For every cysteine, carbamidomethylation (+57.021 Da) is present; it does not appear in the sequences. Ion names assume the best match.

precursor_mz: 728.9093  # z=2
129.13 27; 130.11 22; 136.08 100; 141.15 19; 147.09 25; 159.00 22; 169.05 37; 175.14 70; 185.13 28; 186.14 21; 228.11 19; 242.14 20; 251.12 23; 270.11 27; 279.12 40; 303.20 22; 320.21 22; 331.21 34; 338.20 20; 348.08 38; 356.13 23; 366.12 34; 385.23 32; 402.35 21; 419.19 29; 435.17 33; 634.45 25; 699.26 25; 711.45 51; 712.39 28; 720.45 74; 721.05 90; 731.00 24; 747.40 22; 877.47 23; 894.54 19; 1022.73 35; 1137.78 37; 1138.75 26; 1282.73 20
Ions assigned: 175.14 -> y1 | 634.45 -> y6 | 747.40 -> y7 | 894.54 -> y8 | 1022.73 -> y9 | 1137.78 -> y10 | 320.21 -> b2 | 435.17 -> b3 | 1282.73 -> b11 | 228.11 -> y2-H2O | 877.47 -> y8-NH3 | 303.20 -> b2-NH3 | 1138.75 -> y10 iso1
Candidates, best first: {"YRDKFLFGAIAR": "firm, 99%"}
Formula: C69H105N19O16; Monoisotopic mass: 1455.7987 Da; Mass error: +3.7 ppm; Explained intensity: 29%; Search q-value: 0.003; Protein: RNA-editing substrate-binding complex 6 protein domain-containing protein (Tb05.26K5.120, Q57ZX7); Organism: Trypanosoma brucei; Observed mass: 1455.804 Da

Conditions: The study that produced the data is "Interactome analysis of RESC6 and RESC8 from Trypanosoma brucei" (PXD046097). Sample source (organism): Trypanosoma brucei. Biotin labelling (100 µM, 20 min), mitochondrial isolation, streptavidin bead pulldown, SDS-aided on-bead precipitation and trypsin digestion; nano-LC on a 65 cm CSH C18 column, Orbitrap Fusion Lumos, DDA with HCD and ion trap MS2. The sample: strain: procyclic form 29-13; material: mitochondrial extract; extract: streptavidin pulldown of biotinylated proteins; genotype: RESC6-TurboID, RESC14 RNAi. Digested with trypsin. Mass spectrometer Orbitrap Fusion Lumos, fragmentation HCD. MS2 resolution: low (0.5 m/z tolerance).